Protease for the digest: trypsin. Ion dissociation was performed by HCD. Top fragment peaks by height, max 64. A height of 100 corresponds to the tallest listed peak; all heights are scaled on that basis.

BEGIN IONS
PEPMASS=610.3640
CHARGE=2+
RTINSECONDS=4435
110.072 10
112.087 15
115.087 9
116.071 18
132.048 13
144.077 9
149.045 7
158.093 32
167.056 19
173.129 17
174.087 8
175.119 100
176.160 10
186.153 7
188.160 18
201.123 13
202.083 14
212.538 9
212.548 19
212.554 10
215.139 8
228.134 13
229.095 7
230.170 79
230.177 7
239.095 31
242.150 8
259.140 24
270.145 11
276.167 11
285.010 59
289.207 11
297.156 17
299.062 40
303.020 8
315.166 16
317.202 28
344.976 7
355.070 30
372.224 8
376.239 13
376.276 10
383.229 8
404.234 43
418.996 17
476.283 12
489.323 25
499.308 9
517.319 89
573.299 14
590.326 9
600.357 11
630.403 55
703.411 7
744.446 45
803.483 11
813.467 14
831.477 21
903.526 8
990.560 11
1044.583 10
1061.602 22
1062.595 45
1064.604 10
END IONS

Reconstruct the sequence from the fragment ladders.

The precursor sits at m/z 610.3640 with charge 2+, so the neutral mass is 1218.713 Da.

The y-ion series, read from the C-terminus, with a start of 19.018 (water plus a proton):
y1 175.119: +156.101 = R
y2 276.167: +101.048 = T
y4 476.283: +200.116 = tentatively L/I + S, or T + V, order unknown
y5 590.326: +114.043 = N
y6 703.411: +113.085 = L/I
y8 903.526: +200.115 = tentatively L/I + S, or T + V, order unknown
What remains between the final y ion and the whole peptide (MH+)? 316.19 = S with the terminal +229.16

Take a proton (1.007) as the start and read the b series from the N-terminus:
b1 317.202: +316.195 = S with the terminal +229.16
b2 404.234: +87.032 = S
b3 517.319: +113.085 = L/I
b4 630.403: +113.084 = L/I
b5 744.446: +114.043 = N
b6 831.477: +87.031 = S
Last b -> MH+ - H2O (whole peptide): 370.23 = a gap of unknown composition

Across the two ladders, b 831.477 to the complement of y 276.167: 113.08 = L/I

The matched peptide reads (+229.16)-SSIINSLTR and has a calculated mass of 1218.713 Da. The steps do not tell L from I, so the letters chosen there are not shown by the ladders.

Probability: 0.99
Interpreted peaks: 112.087 (imm R-NH3) | 158.093 (y1-NH3) | 173.129 (internal-SI-CO) | 174.087 (internal-NS-CO) | 175.119 (y1) | 201.123 (internal-SI) | 202.083 (internal-NS) | 215.139 (internal-LT) | 228.134 (internal-IN) | 230.170 (whole tag) | 259.140 (y2-NH3) | 276.167 (y2) | 289.207 (a1) | 297.156 (internal-INS-H2O) | 315.166 (internal-INS) | 317.202 (b1) | 372.224 (y3-NH3) | 376.239 (a2) | 404.234 (b2) | 476.283 (y4) | 489.323 (a3) | 499.308 (b3-H2O) | 517.319 (b3) | 573.299 (y5-NH3) | 590.326 (y5) | 630.403 (b4) | 703.411 (y6) | 744.446 (b5) | 803.483 (a6) | 813.467 (b6-H2O) | 831.477 (b6) | 903.526 (y8)